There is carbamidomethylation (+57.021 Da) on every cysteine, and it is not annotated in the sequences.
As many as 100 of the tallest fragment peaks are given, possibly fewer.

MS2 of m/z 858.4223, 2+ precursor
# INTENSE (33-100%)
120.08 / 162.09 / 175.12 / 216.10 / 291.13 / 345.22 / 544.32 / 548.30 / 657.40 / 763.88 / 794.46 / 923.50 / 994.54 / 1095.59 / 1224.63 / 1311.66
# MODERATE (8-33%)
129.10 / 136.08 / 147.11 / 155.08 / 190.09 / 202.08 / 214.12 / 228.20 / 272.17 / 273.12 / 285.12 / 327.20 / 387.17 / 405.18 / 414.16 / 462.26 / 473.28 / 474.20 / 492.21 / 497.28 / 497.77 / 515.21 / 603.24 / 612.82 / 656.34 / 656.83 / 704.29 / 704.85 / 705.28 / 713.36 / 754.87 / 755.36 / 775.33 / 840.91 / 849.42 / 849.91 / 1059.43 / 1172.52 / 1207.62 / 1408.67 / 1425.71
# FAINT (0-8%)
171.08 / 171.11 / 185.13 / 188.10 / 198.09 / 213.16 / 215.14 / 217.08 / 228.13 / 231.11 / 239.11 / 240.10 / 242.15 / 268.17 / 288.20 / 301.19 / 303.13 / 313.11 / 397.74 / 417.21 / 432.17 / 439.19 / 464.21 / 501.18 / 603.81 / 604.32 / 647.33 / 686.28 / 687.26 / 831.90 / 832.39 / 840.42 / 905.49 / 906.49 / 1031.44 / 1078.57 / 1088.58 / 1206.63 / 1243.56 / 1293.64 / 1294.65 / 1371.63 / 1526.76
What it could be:
- (+42.01)-FTNSETAEHIAQGLR [0.75]
Interpreted peaks: 120.08 -> imm(F); 162.09 -> a1; 171.11 -> int. GL; 175.12 -> y1; 185.13 -> int. IA; 188.10 -> int. TN-CO; 190.09 -> b1; 198.09 -> int. TN-H2O; 202.08 -> int. NS; 216.10 -> int. TN; 217.08 -> int. SE; 273.12 -> b2-H2O; 285.12 -> int. TNS-H2O; 288.20 -> y2; 291.13 -> b2; 303.13 -> int. TNS; 345.22 -> y3; 387.17 -> b3-H2O; 397.74 -> y7^2+; 405.18 -> b3; 432.17 -> int. TNSE; 439.19 -> int. TAEH; 462.26 -> y8^2+; 464.21 -> a4; 473.28 -> y4; 474.20 -> b4-H2O; 492.21 -> b4; 497.77 -> y9^2+; 544.32 -> y5; 548.30 -> y10^2+; 603.24 -> b5-H2O; 603.81 -> y11-H2O^2+; 612.82 -> y11^2+; 647.33 -> y12-H2O^2+; 656.34 -> y12^2+; 656.83 -> y12^2+ iso1; 657.40 -> y6; 704.29 -> b6-H2O; 704.85 -> y13-NH3^2+; 705.28 -> b6-NH3; 713.36 -> y13^2+; 754.87 -> y14-H2O^2+; 755.36 -> y14-NH3^2+; 763.88 -> y14^2+; 775.33 -> b7-H2O; 794.46 -> y7; 849.42 -> precursor-H2O^2+; 849.91 -> precursor-NH3^2+; 905.49 -> y8-H2O; 906.49 -> y8-NH3; 923.50 -> y8; 994.54 -> y9; 1031.44 -> a9; 1059.43 -> b9; 1078.57 -> y10-NH3; 1095.59 -> y10; 1172.52 -> b10; 1206.63 -> y11-H2O; 1224.63 -> y11; 1243.56 -> b11; 1293.64 -> y12-H2O; 1294.65 -> y12-NH3; 1311.66 -> y12; 1408.67 -> y13-NH3; 1425.71 -> y13; 1526.76 -> y14

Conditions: Species sampled: Homo sapiens. Experimental condition: strain: MOLM-14; material: cells; genotype: NRAS G12C; extract: multiplexed kinase inhibitor bead enrichment. Enzyme: trypsin. The fragmentation method was HCD, and the measurements were made on Q Exactive HF.